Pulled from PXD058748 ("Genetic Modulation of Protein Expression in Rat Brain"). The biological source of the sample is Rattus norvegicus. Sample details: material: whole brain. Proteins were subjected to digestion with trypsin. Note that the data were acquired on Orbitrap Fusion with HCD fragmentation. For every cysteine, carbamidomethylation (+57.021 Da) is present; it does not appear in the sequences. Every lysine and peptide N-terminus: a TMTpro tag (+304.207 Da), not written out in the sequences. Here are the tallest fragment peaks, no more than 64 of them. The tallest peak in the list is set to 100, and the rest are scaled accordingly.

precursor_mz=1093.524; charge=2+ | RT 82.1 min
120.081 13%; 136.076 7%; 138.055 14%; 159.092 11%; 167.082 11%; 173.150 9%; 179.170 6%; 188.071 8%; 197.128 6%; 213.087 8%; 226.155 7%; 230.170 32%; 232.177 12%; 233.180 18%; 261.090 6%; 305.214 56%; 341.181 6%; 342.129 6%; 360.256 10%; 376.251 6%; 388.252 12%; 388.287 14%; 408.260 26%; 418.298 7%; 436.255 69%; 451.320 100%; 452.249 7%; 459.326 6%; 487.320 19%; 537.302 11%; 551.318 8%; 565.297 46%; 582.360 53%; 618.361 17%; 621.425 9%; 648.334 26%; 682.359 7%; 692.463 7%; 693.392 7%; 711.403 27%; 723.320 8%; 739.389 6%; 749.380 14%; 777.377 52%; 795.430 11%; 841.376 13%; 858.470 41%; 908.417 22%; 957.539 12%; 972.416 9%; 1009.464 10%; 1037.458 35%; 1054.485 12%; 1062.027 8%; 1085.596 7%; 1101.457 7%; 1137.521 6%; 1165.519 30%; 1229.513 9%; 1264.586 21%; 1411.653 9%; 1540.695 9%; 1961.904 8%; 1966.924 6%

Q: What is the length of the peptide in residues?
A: Peptide length = 12 residues.

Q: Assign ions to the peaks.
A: {"y1": 451.320, "y2": 582.360, "y3": 711.403, "y4": 858.470, "y5": 957.539, "y6": 1085.596, "b1": 436.255, "b2": 565.297, "b4": 841.376, "b5": 972.416, "b6": 1101.457, "b7": 1229.513, "y3-H2O": 693.392, "b3-CH4SO": 648.334, "b4-CH4SO": 777.377, "b5-CH4SO": 908.417, "b6-CH4SO": 1037.458, "b7-CH4SO": 1165.519, "b8-CH4SO": 1264.586, "b9-CH4SO": 1411.653, "b10-CH4SO": 1540.695, "a1": 408.260, "a2": 537.302, "internal EM": 261.090, "imm F": 120.081, "cleaved tag": 305.214}

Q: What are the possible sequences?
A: MEM[Oxidation]EMEQVFEMK [0.95]

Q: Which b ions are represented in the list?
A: b1, b2, b4, b5, b6 and b7.